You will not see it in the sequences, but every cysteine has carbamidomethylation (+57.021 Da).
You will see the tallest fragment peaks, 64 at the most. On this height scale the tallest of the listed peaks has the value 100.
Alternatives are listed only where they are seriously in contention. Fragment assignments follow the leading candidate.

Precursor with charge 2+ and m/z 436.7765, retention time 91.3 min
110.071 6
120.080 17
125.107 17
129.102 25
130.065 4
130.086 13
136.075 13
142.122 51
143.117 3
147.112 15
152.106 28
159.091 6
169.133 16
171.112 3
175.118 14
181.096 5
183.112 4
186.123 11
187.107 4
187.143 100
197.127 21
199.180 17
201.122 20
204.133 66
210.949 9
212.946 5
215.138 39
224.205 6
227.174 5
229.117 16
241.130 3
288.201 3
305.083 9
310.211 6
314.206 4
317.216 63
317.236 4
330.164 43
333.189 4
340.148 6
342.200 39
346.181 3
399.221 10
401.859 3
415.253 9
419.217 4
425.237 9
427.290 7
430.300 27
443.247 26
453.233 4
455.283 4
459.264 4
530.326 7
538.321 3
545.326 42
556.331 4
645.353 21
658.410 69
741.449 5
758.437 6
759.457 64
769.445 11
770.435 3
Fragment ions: y1-H2O (129.10) | y1-NH3 (130.09) | internal IG-CO (143.12) | y1 (147.11) | internal IG (171.11) | y2-H2O (186.12) | y2-NH3 (187.11) | a2 (187.14) | b2-H2O (197.13) | internal II-CO (199.18) | internal LD-CO (201.12) | y2 (204.13) | b2 (215.14) | internal II (227.17) | internal LD (229.12) | b3-H2O (310.21) | y3 (317.22) | internal TLD (330.16) | internal LDI (342.20) | internal DIIG (399.22) | a4 (415.25) | b4-H2O (425.24) | y4 (430.30) | b4 (443.25) | internal LDII (455.28) | b5-H2O (538.32) | y5 (545.33) | b5 (556.33) | y6 (658.41) | y7-H2O (741.45) | y7 (759.46)
Top candidate: LTLDIIGK
Est. probability: 0.99
PTMs: none
Theoretical neutral mass: 871.5379 Da
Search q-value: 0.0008
Neutral mass: 871.538 Da

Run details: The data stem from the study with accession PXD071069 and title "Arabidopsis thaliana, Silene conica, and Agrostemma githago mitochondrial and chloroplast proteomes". Recorded for this sample: organism: Arabidopsis thaliana; strain: Col-0; material: purified chloroplasts from rosette leaves; time: about 9 weeks after sowing; medium: potting mix, short day (10 h light); extract: PreOmics iST lysis, S-trap tryptic digest. Peptides were produced with trypsin as the protease. Precursors were fragmented using HCD; instrument: Q Exactive HF.